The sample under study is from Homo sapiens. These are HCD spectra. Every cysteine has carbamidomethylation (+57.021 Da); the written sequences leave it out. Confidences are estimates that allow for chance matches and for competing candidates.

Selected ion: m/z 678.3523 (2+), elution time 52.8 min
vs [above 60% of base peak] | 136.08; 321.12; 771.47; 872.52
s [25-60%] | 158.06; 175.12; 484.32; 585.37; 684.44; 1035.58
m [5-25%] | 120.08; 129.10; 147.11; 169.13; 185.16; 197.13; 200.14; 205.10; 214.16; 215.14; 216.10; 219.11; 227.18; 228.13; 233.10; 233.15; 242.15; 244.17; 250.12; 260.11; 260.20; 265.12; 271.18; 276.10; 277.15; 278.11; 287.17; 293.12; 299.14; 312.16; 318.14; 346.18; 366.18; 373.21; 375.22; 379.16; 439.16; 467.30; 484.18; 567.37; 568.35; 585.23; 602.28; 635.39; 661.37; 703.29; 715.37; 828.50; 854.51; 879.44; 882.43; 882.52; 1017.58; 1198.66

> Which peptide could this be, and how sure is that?
[Carbamyl]-NYYTSVTPVLR
Reliability: very high

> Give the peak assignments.
* 872.52 = y8
* 136.08 = immonium Y
* 321.12 = b2
* 771.47 = y7
* 158.06 = b1
* 1035.58 = y9
* 585.37 = y5
* 175.12 = y1
* 484.32 = y4
* 684.44 = y6
* 467.30 = y4-NH3
* 293.12 = a2
* 1017.58 = y9-H2O
* 197.13 = internal-PV
* 854.51 = y8-H2O
* 585.23 = b4
* 484.18 = b3
* 567.37 = y5-H2O
* 271.18 = y2-NH3
* 169.13 = internal-PV-CO
* 265.12 = internal-YT
* 568.35 = y5-NH3

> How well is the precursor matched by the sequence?
The calculated m/z equals 678.3513; accordingly, the error equals +1.4 ppm.

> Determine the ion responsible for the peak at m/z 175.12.
You are looking at y1 at m/z 175.12, which corresponds to the last residue (R), charge 1+.

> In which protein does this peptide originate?
Polypyrimidine tract-binding protein 1 (PTBP1, P26599), residues 112 to 122.